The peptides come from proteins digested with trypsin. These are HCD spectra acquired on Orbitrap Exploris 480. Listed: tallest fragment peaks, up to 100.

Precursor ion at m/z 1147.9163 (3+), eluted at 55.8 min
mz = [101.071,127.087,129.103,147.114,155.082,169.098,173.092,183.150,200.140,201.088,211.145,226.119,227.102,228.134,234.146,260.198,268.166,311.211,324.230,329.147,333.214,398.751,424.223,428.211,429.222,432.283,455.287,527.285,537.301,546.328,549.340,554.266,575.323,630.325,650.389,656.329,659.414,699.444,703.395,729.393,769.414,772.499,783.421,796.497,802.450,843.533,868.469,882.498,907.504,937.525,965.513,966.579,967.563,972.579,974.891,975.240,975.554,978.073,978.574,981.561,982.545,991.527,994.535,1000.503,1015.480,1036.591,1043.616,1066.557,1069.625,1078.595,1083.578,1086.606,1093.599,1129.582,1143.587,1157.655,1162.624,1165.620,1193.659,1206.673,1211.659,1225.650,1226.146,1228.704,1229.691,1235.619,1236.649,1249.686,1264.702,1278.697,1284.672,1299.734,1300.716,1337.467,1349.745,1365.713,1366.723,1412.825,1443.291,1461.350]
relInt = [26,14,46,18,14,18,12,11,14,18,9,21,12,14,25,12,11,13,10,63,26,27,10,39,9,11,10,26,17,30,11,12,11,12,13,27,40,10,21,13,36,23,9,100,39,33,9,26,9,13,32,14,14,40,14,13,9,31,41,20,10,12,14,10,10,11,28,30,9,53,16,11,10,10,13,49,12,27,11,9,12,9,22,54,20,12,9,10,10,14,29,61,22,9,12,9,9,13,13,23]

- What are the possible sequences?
  DKALFQVYIGTESMSDDELAANAEAILNVVSK
Estimated confidence: 99%
Could also be: none

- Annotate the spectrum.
  y1 (147.114); y2 (234.146); y3 (333.214); y4 (432.283); y5 (546.328); y6 (659.414); y7 (772.499); y8 (843.533); y9 (972.579); y10 (1043.616); y11 (1157.655); y12 (1228.704); y13 (1299.734); y14 (1412.825); b5 (575.323); b7 (802.450); b8 (965.513); b9 (1078.595); b12 (1365.713); y1-H2O (129.103); y12-NH3 (1211.659); b2-H2O (226.119); b2-NH3 (227.102); a8 (937.525); immonium Q (101.071); b12 M+1 (1366.723)
Likely interfering peptide: IPLLGQEMVVVKLDTDDDLAIVGTEAYEGVIK (3+), giving b2 (211.145); y2 (260.198); b3 (324.230); y11 (1165.620); y12 (1278.697); y13 (1349.745)